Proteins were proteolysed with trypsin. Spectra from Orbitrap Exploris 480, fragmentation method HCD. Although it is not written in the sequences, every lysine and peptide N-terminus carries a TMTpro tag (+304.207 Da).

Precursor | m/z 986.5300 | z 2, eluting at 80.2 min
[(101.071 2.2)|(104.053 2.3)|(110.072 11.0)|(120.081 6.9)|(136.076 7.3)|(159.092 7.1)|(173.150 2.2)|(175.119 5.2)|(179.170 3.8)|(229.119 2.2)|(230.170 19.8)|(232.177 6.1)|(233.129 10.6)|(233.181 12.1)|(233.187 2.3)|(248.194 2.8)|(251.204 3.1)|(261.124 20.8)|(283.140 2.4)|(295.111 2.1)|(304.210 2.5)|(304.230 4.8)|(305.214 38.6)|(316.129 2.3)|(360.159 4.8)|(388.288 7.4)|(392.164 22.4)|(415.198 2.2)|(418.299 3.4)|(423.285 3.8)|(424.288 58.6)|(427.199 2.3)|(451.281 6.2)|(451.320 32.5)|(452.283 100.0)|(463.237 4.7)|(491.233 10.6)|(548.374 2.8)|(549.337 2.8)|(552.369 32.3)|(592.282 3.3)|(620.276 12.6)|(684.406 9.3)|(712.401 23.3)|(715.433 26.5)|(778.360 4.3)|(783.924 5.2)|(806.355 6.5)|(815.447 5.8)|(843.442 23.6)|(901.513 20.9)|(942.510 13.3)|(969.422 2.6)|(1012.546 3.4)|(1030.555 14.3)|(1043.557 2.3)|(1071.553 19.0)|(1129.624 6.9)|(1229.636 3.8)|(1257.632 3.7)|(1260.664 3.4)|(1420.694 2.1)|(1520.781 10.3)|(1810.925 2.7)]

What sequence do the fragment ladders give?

From precursor m/z 986.5300 and charge 2+, the neutral mass comes to 1971.045 Da.

The y ladder begins at 19.018 (water plus a proton) and is read from the C-terminus:
y1 451.320: +432.302 = K(+304.21)
y2 552.369: +101.049 = T
y3 715.433: +163.064 = Y
y4 901.513: +186.080 = W
y5 1030.555: +129.042 = E
y6 1129.624: +99.069 = V
y7 1260.664: +131.040 = M
y9 1520.781: +260.117 = a mass that would fit L/I + M(+15.99), or P + Y
Last y ion to whole peptide (MH+): 451.27 = F with the terminal +304.21

b ladder, starting at 1.007 for a proton, read from the N-terminus:
b1 452.283: +451.276 = F with the terminal +304.21
b2 549.337: +97.054 = P
b3 712.401: +163.064 = Y
b4 843.442: +131.041 = M
b5 942.510: +99.068 = V
b6 1071.553: +129.043 = E
b7 1257.632: +186.079 = W
b8 1420.694: +163.062 = Y
Delta (MH+ - H2O - last b): 533.35 = a mass that would fit K(+304.21) + T

Spectrum assigned to FPYMVEWYTK (calc. 1971.046 Da).

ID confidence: 99%
Assignments:
M immonium: 104.053
F immonium: 120.081
Y immonium: 136.076
W immonium: 159.092
internal VE: 229.119
internal PY-CO: 233.129
internal PY: 261.124
internal YM: 295.111
cleaved tag: 305.214
internal EW: 316.129
internal MVE: 360.159
internal PYM: 392.164
internal VEW: 415.198
a1: 424.288
y1: 451.320
b1: 452.283
internal PYMV: 491.233
b2: 549.337
y2: 552.369
internal PYMVE: 620.276
a3: 684.406
b3: 712.401
y3: 715.433
internal PYMVEW: 806.355
a4: 815.447
b4: 843.442
y4: 901.513
b5: 942.510
y5-H2O: 1012.546
y5: 1030.555
a6: 1043.557
b6: 1071.553
y6: 1129.624
a7: 1229.636
b7: 1257.632
y7: 1260.664
b8: 1420.694
y9: 1520.781